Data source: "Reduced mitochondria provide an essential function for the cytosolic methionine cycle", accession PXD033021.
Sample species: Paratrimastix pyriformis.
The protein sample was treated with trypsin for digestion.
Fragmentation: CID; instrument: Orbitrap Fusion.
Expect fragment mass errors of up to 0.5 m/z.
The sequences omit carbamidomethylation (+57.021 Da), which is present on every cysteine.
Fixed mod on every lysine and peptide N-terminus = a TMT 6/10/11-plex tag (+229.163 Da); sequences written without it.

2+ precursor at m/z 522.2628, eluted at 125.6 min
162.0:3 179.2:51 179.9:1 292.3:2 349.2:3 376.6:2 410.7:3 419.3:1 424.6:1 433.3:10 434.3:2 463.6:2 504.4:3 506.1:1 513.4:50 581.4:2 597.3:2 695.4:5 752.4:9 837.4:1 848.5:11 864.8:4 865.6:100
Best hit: GFFNGIC
Probability: 99%
Modifications: only the fixed ones; Error: +0.1 ppm; Bond coverage: 4 of 6; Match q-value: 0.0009; Protein: Nucleoside diphosphate kinase (PAPYR_7437, A0ABQ8UFF2); Protein's organism: Paratrimastix pyriformis; Termini: one end was not made by the enzyme
Peak annotations:
179.2 y1
292.3 y2
349.2 y3
513.4 p-H2O++
581.4 b3
695.4 b4
752.4 b5
848.5 b6-NH3
865.6 b6